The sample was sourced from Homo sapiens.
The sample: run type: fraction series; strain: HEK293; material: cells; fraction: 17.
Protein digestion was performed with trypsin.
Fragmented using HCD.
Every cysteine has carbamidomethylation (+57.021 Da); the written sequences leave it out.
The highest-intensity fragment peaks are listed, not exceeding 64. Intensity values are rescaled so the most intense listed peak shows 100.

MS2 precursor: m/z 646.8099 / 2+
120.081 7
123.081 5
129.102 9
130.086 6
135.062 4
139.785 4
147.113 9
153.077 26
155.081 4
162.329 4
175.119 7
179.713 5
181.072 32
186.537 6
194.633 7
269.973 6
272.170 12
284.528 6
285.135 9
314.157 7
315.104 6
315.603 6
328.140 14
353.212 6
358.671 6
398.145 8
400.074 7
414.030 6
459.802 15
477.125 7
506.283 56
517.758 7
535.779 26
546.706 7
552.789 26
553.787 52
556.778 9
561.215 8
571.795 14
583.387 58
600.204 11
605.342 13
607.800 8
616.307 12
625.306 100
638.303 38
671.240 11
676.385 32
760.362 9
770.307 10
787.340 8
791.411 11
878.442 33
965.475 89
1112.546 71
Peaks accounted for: y1 +R (175.119); y2 +P (272.170); y4 +PH (506.283); y5 +V (605.342); y6 +A (676.385); y7 +D (791.411); y8 +S (878.442); y9 +S (965.475); y10 +F (1112.546); y10++ (556.778); b1 +(+43.01)-H (181.072); b2 +F (328.140); b7 (787.340); a1 (153.077); precursor-NH3++ (638.303); immonium F (120.081)
Potential peptides:
- (+43.01)-HFSSDAVPHPR - 0.99
Molecular formula: C56H81N19O17
Precursor mass error: -0.4 ppm
Share of listed intensity explained: 47%
Backbone bonds with an ion: 9 of 10
Taxon: Homo sapiens
Order not shown by the fragments: P8-H9